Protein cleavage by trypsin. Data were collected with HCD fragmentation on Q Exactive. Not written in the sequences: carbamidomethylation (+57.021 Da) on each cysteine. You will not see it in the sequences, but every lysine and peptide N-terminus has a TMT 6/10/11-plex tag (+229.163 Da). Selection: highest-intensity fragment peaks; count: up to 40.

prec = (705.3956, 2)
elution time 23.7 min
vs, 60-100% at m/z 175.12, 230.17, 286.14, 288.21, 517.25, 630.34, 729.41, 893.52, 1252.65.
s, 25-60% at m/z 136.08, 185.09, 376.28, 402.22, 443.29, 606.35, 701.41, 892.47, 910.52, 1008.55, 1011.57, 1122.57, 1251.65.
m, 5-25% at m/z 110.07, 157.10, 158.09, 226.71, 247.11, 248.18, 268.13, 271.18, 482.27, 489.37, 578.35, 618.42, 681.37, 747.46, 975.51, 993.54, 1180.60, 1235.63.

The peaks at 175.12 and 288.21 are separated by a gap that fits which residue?
The match is leucine or isoleucine (L/I): gap 113.09, residue mass 113.08.

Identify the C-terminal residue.
The residue is arginine (R).

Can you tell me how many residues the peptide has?
10 residues in total.

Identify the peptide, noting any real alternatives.
* GDDLVYTELR (0.99)

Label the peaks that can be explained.
y1 +R 175.12, y2 +L 288.21, y5 +YTE 681.37, y7 +LV 893.52, y8 +D 1008.55, b2 +GD 402.22, b3 +D 517.25, b4 +L 630.34, b5 +V 729.41, b6 +Y 892.47, b8 +TE 1122.57, y1-NH3 158.09, y2-NH3 271.18, b7-H2O 975.51, a5 701.41, imm. Y 136.08, tag ion 230.17

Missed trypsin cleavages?
It has none.

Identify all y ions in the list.
y1, y2, y5, y7 and y8.

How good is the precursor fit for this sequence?
The mass error is +25.9 ppm, as the calculated m/z is 705.3773.

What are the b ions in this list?
b2, b3, b4, b5, b6 and b8.